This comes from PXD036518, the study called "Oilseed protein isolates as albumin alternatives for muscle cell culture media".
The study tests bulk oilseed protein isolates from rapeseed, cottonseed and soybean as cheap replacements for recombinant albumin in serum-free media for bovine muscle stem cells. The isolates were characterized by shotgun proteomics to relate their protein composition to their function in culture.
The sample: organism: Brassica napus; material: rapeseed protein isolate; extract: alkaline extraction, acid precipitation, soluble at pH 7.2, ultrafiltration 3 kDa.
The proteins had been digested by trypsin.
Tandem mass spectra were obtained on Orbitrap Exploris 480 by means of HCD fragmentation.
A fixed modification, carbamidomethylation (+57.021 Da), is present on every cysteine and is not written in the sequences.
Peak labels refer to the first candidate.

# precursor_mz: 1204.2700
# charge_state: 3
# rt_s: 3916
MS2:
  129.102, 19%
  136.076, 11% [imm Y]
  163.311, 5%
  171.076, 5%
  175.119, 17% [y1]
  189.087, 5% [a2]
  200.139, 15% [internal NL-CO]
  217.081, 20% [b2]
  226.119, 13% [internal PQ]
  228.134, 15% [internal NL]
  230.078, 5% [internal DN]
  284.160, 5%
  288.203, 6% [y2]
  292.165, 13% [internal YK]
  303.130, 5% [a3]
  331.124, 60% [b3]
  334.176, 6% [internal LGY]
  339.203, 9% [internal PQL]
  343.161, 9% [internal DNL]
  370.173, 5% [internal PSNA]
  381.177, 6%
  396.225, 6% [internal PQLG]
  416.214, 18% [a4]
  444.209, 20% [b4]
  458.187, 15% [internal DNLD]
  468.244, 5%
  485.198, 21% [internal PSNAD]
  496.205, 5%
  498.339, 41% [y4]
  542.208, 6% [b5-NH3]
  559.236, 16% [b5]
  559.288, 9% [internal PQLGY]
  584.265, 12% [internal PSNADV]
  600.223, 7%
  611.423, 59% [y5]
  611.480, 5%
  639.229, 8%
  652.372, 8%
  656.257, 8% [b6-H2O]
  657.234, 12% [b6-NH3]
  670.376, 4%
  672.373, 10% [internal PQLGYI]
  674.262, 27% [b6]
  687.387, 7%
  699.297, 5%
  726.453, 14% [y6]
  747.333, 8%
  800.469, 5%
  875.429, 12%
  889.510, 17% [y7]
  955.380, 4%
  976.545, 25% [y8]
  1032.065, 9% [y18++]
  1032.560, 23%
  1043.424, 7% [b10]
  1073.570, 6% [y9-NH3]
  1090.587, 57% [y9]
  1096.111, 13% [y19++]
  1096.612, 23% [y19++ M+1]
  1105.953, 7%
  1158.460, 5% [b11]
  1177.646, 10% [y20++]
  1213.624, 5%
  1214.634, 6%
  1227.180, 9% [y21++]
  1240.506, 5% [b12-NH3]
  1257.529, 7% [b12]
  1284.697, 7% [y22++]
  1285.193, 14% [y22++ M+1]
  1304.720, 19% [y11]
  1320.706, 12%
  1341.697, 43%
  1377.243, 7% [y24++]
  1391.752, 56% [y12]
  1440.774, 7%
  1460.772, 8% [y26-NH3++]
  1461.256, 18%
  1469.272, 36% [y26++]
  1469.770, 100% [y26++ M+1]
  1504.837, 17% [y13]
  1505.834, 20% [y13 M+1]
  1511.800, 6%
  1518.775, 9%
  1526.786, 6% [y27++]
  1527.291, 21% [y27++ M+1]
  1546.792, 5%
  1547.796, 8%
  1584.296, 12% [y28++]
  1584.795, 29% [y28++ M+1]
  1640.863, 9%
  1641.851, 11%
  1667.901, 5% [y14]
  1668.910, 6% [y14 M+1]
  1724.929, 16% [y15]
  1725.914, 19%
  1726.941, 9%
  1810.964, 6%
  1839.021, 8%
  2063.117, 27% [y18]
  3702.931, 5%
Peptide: TDNLDDPSNADVYKPQLGYISTLNSYDLPILR
ID confidence: high
Elemental formula: C160H248N40O55
Monoisotopic mass: 3609.7839 Da
Precursor error: +1.2 ppm
Backbone bonds with an ion: 24 of 31
Measured neutral mass: 3609.788 Da
Order not shown by the fragments: T1-D2, P7-S8, N9-A10, P15-L17, T22-L23, P29-I30